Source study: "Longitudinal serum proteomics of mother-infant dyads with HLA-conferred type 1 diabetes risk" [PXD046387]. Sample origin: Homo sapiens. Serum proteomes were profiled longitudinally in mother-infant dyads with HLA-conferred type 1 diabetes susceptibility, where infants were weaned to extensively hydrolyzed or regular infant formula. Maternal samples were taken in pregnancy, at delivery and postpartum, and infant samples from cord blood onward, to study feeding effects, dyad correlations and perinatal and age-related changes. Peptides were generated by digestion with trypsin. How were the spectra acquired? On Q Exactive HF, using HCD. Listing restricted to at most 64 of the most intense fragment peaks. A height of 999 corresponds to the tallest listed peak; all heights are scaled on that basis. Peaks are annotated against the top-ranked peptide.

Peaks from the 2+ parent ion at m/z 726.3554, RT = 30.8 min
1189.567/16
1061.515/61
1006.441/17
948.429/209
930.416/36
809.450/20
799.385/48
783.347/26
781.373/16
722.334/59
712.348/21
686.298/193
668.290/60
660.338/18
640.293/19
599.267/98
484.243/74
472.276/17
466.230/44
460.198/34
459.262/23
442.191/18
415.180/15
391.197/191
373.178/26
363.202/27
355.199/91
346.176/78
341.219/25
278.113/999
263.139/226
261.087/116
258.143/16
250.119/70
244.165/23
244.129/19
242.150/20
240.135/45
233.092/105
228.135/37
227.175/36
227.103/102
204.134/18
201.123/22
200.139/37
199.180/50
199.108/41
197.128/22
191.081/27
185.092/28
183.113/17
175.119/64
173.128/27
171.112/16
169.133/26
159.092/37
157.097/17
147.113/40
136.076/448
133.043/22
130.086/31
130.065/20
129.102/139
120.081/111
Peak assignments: 263.139 y2 +PF, 722.334 y6, 948.429 y8 +PE, 1061.515 y9 +L, 278.113 b2 +YN, 391.197 b3 +I, 1189.567 b10, 930.416 y8-H2O, 261.087 b2-NH3, 250.119 a2, 363.202 a3, 157.097 int(SP-CO), 185.092 int(SP), 199.108 int(PE-CO), 199.180 int(IL-CO), 200.139 int(NI-CO), 227.103 int(PE), 227.175 int(IL), 228.135 int(NI), 240.135 int(EK-H2O), 258.143 int(EK), 341.219 int(NIL), 355.199 int(PEK), 484.243 int(PEKE), 599.267 int(PEKED), 686.298 int(PEKEDS), 120.081 immonium F, 136.076 immonium Y
ID: YNILPEKEDSPF
Assignment confidence: 65%
Measured neutral mass: 1450.696 Da